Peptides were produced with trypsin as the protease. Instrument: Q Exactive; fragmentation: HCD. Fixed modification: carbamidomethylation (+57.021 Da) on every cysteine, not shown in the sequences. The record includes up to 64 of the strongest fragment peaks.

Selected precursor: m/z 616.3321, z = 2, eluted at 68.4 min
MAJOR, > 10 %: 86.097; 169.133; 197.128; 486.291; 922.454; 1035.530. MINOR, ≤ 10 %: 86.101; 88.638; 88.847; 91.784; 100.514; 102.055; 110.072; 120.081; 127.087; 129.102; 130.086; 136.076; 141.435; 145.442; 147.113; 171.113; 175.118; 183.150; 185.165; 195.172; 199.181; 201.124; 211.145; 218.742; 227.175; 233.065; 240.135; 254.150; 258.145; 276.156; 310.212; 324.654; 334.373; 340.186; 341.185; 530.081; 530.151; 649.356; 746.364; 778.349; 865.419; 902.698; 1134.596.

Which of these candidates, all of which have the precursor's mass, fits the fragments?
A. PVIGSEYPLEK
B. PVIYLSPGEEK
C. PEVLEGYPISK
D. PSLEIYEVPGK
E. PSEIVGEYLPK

Option A, PVIGSEYPLEK. Matched b and y ions by option: 11 for A, 7 for B, 2 for C, 2 for D and 3 for E.

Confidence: 0.99
Assigned peaks: immonium L/I 86.10 | immonium E 102.06 | y1-18 129.10 | y1-17 130.09 | immonium Y 136.08 | y1 147.11 | a2 169.13 | int. IG 171.11 | int. PL-28 183.15 | b2 197.13 | int. PL 211.15 | y2-18 258.15 | y2 276.16 | b3 310.21 | int. PLE 340.19 | y4 486.29 | y5 649.36 | b7 746.36 | y7 865.42 | y8 922.45 | y9 1035.53 | y10 1134.60